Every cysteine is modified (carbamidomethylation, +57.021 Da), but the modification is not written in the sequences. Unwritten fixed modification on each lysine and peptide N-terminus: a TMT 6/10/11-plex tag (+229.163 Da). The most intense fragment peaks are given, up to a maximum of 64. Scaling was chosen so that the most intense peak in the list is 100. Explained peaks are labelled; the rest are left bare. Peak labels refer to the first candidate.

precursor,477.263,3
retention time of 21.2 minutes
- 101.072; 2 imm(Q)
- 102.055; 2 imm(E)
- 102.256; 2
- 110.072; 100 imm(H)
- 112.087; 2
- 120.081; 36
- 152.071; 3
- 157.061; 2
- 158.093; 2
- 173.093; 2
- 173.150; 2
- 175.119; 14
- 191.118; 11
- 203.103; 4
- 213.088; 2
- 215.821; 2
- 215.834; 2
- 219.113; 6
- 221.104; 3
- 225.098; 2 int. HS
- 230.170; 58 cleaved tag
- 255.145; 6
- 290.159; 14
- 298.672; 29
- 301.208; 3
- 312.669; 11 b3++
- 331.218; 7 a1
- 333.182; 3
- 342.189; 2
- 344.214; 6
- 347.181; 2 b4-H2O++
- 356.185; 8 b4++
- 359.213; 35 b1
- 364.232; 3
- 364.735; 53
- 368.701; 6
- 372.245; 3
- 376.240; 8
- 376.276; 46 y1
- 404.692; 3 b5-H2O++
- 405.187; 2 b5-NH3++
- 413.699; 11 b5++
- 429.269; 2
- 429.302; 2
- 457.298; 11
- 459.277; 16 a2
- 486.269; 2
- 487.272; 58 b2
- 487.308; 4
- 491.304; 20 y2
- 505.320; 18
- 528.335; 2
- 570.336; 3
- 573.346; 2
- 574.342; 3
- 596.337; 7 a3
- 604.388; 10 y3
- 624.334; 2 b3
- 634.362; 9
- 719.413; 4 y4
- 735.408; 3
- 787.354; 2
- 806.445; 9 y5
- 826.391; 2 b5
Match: EQHSDLDK
Chance of being right: 0.99
PTMs: only the fixed ones | Elemental formula: C55[13C]8H102N14[15N]2O21 | Share of listed intensity explained: 59% | Bond coverage: 7 of 7 | Protein: Peripherin (Prph, P15331) | Organism: Mus musculus | Observed mass: 1428.767 Da

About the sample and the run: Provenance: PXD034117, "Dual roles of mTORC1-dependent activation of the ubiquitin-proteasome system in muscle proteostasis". Sample source (organism): Mus musculus. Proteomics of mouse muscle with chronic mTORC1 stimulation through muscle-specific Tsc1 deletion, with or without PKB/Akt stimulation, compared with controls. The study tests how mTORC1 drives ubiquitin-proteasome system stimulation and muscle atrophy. The digest was prepared with trypsin. The data come from Q Exactive HF.